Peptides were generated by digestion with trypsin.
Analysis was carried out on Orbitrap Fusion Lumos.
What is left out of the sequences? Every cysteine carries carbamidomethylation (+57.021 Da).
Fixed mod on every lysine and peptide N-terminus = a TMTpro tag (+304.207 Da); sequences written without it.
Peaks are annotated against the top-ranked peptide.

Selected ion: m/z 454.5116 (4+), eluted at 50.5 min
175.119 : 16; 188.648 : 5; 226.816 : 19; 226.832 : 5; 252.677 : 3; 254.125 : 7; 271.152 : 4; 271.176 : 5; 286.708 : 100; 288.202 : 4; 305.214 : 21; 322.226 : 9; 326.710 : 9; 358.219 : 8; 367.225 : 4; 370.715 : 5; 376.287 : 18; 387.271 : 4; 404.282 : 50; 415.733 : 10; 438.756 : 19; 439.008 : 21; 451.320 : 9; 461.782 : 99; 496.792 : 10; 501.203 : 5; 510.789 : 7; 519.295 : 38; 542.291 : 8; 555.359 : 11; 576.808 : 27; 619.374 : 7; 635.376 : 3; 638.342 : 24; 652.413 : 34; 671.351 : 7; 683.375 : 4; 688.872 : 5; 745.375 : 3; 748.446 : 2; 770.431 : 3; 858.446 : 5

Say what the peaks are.
y1: 175.119
y2-NH3: 271.176
y2: 288.202
whole tag: 305.214
y6(2+): 326.710
a1: 376.287
y3: 387.271
b1: 404.282
y8(2+): 461.782
y5: 555.359
y6: 652.413

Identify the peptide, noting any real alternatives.
VM(+15.99)IDNNRPPAVLR
Probability: 98%